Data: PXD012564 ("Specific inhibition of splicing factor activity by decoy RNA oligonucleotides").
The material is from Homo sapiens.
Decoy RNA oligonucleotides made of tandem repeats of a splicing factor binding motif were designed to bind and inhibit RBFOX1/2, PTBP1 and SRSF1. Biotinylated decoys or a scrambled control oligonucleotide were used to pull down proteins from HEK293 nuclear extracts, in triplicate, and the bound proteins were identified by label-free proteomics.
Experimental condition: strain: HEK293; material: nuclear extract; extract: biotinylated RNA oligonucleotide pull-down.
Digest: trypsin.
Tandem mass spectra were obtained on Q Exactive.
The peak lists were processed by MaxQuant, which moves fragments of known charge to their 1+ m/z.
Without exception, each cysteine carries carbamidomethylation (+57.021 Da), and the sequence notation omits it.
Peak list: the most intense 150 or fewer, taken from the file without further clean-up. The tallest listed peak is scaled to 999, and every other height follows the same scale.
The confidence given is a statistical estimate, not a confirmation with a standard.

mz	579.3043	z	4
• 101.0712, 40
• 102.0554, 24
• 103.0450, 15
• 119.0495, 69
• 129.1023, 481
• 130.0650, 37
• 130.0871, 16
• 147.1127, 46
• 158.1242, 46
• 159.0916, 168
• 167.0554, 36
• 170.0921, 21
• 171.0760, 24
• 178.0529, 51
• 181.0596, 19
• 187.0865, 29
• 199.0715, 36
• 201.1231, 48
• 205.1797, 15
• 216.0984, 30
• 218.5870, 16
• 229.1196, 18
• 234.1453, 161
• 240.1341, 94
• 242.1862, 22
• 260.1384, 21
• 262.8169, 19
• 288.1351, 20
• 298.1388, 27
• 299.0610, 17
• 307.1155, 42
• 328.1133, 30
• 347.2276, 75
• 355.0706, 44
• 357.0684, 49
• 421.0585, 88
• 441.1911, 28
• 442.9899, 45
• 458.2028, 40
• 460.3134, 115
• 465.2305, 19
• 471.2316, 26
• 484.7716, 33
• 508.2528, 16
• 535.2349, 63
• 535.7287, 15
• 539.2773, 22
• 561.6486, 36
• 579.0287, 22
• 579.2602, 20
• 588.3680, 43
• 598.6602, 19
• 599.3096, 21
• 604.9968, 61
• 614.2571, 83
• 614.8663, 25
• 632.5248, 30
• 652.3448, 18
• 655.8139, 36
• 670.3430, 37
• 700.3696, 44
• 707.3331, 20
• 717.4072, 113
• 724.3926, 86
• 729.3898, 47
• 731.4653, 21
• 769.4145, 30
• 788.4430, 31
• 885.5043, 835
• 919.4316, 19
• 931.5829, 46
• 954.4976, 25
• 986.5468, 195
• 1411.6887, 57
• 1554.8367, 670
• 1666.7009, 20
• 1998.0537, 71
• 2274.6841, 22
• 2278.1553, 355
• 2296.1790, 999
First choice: QSTWEKPDDLKTPAEQLLSK
Conf.: almost certain, 99%
PTMs: none; Precursor mass error: +1.2 ppm; Cleavages seen: 14 of 19; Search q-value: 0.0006; Organism: Homo sapiens; Neutral mass: 2313.188 Da; Stretches of unproven order: Q1-S2, W4-E5, D8-K11
Peak assignments: 101.0712 -> a1, 102.0554 -> imm E, 129.1023 -> y1-H2O, 130.0871 -> y1-NH3, 147.1127 -> y1, 159.0916 -> imm W, 199.0715 -> b2-NH3, 201.1231 -> LS internal, 216.0984 -> b2, 229.1196 -> DL internal, 234.1453 -> y2, 242.1862 -> LK internal, 260.1384 -> TW-CO internal, 288.1351 -> TW internal, 298.1388 -> PAE internal, 328.1133 -> PDD internal, 347.2276 -> y3, 460.3134 -> y4, 484.7716 -> y9-H2O++, 535.2349 -> b9-H2O++, 535.7287 -> b9-NH3++, 561.6486 -> y15+++, 588.3680 -> y5, 614.2571 -> b5-H2O, 655.8139 -> b11-H2O++, 670.3430 -> PDDLKT internal, 700.3696 -> y18+++, 717.4072 -> y6, 729.3898 -> y13++, 769.4145 -> y14-NH3++, 788.4430 -> y7, 885.5043 -> y8, 919.4316 -> b16-NH3++, 986.5468 -> y9, 1411.6887 -> b12-H2O, 1554.8367 -> y14, 1998.0537 -> y17